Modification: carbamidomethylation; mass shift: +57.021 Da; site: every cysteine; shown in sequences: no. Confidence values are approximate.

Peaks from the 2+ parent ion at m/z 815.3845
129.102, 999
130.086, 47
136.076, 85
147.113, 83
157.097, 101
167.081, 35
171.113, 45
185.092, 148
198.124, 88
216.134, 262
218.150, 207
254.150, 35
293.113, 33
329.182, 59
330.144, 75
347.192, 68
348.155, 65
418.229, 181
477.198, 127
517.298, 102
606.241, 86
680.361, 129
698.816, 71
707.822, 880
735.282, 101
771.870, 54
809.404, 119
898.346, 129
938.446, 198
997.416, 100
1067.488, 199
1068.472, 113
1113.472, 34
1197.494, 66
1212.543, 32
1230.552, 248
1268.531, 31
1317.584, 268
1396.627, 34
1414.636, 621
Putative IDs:
  SKPSYEEEYVAEAK: 99%
Modifications: none
Elemental formula: C72H108N16O27
Error: -1.6 ppm
Share of listed intensity explained: 93%
Backbone bonds with an ion: 13 of 13
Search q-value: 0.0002
Protein match: Alpha-glucosidase (PBR_1636, D8DVM9)
Position in protein: 175-188
Precursor neutral mass: 1628.754 Da
Peaks accounted for: 147.113 [y1 +K], 218.150 [y2 +A], 347.192 [y3 +E], 418.229 [y4 +A], 517.298 [y5 +V], 680.361 [y6 +Y], 809.404 [y7 +E], 938.446 [y8 +E], 1067.488 [y9 +E], 1230.552 [y10 +Y], 1317.584 [y11 +S], 1414.636 [y12 +P], 707.822 [y12(2+)], 771.870 [y13(2+) +K], 216.134 [b2 +SK], 1113.472 [b9], 1212.543 [b10 +V], 129.102 [y1-18], 130.086 [y1-17], 329.182 [y3-18], 1396.627 [y12-18], 698.816 [y12-18(2+)], 198.124 [b2-18], 157.097 [int PS-28], 167.081 [int PS-18], 171.113 [int VA], 185.092 [int PS], 293.113 [int YE], 330.144 [int PSY-18], 348.155 [int PSY], 477.198 [int PSYE], 606.241 [int PSYEE], 735.282 [int PSYEEE], 136.076 [immonium Y]

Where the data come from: Sample from Segatella baroniae B14. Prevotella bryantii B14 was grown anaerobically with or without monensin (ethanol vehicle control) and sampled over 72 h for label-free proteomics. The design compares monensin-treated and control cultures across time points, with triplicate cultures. Protein extraction, SDS-PAGE, in-gel tryptic digest, STAGE tips; nano-LC (C18, 110 min gradient) on Q Exactive HF-X, label-free quantification with MaxQuant. Conditions of this sample: strain: B14; material: cells; medium: M2-B. Enzymatic digestion was performed using trypsin. Fragmentation: HCD.